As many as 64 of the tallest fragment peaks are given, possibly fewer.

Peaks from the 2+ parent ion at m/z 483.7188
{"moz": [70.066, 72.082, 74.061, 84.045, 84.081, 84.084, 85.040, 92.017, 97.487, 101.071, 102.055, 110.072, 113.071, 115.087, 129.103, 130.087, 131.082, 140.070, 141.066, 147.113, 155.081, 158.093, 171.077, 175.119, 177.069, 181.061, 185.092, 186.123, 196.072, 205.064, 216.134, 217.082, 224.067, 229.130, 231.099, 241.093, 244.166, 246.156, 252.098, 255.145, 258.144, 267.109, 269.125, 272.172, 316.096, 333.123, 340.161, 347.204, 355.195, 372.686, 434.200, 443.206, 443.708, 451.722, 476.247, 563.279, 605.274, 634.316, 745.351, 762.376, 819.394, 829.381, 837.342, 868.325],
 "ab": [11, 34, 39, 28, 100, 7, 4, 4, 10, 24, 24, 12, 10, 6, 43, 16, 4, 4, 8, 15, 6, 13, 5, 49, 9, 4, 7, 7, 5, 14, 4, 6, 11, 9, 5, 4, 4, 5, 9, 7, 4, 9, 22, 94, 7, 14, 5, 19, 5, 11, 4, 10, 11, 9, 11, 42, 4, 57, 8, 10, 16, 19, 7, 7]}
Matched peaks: 175.119 (y1 +R) | 246.156 (y2 +A) | 347.204 (y3 +T) | 476.247 (y4 +E) | 563.279 (y5 +S) | 634.316 (y6 +A) | 762.376 (y7 +Q) | 819.394 (y8 +G) | 205.064 (b2 +M[+15.9949]G) | 333.123 (b3 +Q) | 158.093 (y1-NH3) | 229.130 (y2-NH3) | 745.351 (y7-NH3) | 372.686 (y7-H2O²⁺) | 141.066 (b2-CH4SO) | 269.125 (b3-CH4SO) | 316.096 (b3-NH3) | 340.161 (b4-CH4SO) | 177.069 (a2) | 451.722 (precursor-CH4SO²⁺) | 74.061 (T immonium) | 84.045 (E-H2O immonium) | 101.071 (Q immonium) | 102.055 (E immonium)
Candidate: M[+15.9949]GQASETAR (99%)
Elemental formula: C36H63N13O16S
Precursor error: -0.6 ppm
Backbone bonds with an ion: 8 of 8
Precursor neutral mass: 965.423 Da

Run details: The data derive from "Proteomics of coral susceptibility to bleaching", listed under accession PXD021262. The protein sample was treated with trypsin for digestion. Mass spectrometer Q Exactive, fragmentation HCD.